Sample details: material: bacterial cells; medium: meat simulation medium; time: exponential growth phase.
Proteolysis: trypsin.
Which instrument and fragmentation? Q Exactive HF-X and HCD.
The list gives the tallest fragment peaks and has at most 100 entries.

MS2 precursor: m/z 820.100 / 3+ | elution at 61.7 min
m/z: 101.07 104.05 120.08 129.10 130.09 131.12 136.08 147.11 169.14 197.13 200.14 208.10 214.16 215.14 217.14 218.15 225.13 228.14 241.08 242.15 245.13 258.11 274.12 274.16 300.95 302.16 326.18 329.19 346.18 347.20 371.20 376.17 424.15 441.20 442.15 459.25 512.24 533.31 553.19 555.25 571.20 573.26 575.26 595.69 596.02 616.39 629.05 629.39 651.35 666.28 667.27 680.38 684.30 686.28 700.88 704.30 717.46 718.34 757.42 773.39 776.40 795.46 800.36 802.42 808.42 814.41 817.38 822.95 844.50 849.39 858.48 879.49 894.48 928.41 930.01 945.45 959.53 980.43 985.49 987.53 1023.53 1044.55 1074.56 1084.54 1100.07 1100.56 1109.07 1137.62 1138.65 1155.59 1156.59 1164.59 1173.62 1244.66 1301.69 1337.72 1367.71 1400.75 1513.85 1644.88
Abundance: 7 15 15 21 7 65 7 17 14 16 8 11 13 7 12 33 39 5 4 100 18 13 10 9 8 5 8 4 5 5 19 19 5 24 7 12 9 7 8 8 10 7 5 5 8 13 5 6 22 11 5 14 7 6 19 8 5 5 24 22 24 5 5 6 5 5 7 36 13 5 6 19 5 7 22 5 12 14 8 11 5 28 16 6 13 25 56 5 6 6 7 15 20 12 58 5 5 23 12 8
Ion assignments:
y1+ +K	147.11
y2+ +A	218.15
y3+ +E	347.20
y5+ +RL	616.39
y7+ +LD	844.50
y8+ +D	959.53
y9+ +D	1074.56
y10+ +V	1173.62
y11+ +A	1244.66
y12+ +G	1301.69
y12++	651.35
y13+ +V	1400.75
y13++	700.88
y14+ +L	1513.85
y14++	757.42
y15+ +M	1644.88
y15++	822.95
y16++ +L	879.49
y17++ +T	930.01
y18++ +D	987.53
y19++ +N	1044.55
y20++ +E	1109.07
b2+ +IQ	242.15
b3+ +E	371.20
b7+	814.41
b8+ +M	945.45
b21++	1156.59
y1-H2O+	129.10
y1-NH3+	130.09
y2-H2O+	200.14
y3-H2O+	329.19
y20-H2O++	1100.07
y20-NH3++	1100.56
y21-NH3++	1164.59
b2-NH3+	225.13
b6-NH3+	684.30
b13-NH3+	1367.71
a2+	214.16
int. TL-H2O	197.13
int. TL	215.14
int. LM-CO	217.14
int. VGA	228.14
int. LM	245.13
int. QE	258.11
immonium Q	101.07
immonium M	104.05
Interpretation: IQENDTLMLVGAVDDLDRLEAK (confidence 0.99)
Modified residues: none; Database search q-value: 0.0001; Protein's organism: Carnobacterium maltaromaticum; Measured neutral mass: 2457.278 Da